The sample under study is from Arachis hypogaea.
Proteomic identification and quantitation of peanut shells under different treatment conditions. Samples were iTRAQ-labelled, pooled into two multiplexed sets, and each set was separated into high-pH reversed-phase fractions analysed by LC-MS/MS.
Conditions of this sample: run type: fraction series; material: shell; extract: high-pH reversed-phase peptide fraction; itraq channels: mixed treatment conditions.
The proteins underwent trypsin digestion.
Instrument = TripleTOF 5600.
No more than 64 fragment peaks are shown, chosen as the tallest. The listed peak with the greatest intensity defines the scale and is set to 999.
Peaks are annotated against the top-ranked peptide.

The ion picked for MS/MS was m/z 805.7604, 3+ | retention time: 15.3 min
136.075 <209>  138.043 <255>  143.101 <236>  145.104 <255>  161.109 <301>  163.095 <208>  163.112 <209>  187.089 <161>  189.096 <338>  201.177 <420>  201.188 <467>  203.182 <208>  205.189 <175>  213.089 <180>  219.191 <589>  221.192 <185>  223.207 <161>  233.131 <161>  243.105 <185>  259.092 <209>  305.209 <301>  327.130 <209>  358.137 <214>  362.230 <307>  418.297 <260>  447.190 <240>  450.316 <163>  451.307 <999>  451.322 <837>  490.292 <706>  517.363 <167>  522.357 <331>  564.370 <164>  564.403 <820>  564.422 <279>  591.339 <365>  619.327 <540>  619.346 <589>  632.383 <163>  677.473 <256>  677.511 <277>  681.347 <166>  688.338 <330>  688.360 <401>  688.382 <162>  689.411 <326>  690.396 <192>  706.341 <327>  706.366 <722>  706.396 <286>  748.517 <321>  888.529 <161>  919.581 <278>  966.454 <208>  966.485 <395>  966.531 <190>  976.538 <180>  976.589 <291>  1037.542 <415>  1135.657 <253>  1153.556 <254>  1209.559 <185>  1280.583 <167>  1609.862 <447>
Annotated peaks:
mz,ion
451.322,y1
564.403,y2
677.473,y3
748.517,y4
919.581,y6
1135.657,y8
362.230,b1
490.292,b3
619.327,b4
706.366,b5
966.485,b7
1209.559,b10
1280.583,b11
681.347,y11-NH3^2
688.360,b5-H2O
591.339,a4
243.105,int GNA
136.075,Y immonium
305.209,cleaved tag
Candidate peptides:
1. [iTRAQ8plex]-GGAESPYADGATDGNAIIK[iTRAQ8plex] 99%
Mods: an iTRAQ 8-plex tag on the N-terminus and an iTRAQ 8-plex tag on K19; Molecular formula: C90[13C]14H167N27[15N]2O36; Error: +2.3 ppm; Matched intensity: 37%; Bonds covered: 12 of 18; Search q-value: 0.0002; Observed mass: 2414.259 Da; Residues whose order the peaks leave open: G2-A3, P6-Y7, A8-G10, T12-D13, G14-N15